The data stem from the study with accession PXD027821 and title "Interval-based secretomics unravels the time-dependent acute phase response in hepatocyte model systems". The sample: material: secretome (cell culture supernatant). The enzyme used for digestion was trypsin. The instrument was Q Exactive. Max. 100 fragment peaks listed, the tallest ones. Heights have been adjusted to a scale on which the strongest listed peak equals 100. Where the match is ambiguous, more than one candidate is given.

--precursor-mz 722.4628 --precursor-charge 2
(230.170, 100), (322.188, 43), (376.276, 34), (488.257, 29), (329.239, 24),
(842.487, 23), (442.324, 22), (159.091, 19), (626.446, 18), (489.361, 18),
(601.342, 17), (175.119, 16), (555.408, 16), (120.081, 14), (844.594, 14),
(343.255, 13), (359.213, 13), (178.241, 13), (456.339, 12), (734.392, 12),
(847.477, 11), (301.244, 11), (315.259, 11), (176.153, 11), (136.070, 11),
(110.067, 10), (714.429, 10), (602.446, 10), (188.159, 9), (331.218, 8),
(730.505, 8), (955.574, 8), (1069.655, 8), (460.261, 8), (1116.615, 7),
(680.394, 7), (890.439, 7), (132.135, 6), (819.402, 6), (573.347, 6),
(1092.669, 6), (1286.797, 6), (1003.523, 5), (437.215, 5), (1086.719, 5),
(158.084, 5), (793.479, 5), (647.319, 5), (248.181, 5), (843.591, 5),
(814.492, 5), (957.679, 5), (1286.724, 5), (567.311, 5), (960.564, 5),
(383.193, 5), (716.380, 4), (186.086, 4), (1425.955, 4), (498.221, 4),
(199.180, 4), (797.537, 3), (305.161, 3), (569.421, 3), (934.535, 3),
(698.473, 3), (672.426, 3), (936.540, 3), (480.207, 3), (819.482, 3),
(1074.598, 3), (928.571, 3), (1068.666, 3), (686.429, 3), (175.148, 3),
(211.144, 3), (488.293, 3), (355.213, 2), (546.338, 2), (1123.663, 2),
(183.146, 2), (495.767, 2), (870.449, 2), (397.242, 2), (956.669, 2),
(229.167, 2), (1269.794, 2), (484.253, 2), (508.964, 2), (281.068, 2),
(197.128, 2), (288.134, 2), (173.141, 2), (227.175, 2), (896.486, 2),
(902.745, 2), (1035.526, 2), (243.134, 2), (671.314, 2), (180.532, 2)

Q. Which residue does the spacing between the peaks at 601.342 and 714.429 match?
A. Gap of 113.087 observed, consistent with residue mass 113.084 for leucine or isoleucine (L/I).

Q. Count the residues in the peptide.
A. 8 residues.

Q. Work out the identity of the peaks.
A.
| m/z | ion |
|---|---|
| 376.276 | y(1) +K[+229.1629] |
| 489.361 | y(2) +L |
| 602.446 | y(3) +I |
| 730.505 | y(4) +Q |
| 843.591 | y(5) +L |
| 956.669 | y(6) +I |
| 359.213 | b(1) +[+229.1629]-E |
| 488.257 | b(2) +E |
| 601.342 | b(3) +I |
| 714.429 | b(4) +L |
| 842.487 | b(5) +Q |
| 955.574 | b(6) +I |
| 1068.666 | b(7) +L |
| 331.218 | a(1) |
| 460.261 | a(2) |
| 573.347 | a(3) |
| 686.429 | a(4) |
| 814.492 | a(5) |
| 230.170 | whole tag |

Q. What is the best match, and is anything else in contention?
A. [+229.1629]-EEILQILK[+229.1629] (0.98)

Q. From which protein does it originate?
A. Microsomal triglyceride transfer protein large subunit (MTTP, P55157), residues 342 to 349; it is shared, with other genes numbering 1.

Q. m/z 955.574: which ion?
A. m/z 955.574 = b(6); the first 6 residues (EEILQI), charge 1+.

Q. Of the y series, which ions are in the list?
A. y1, y2, y3, y4, y5 and y6.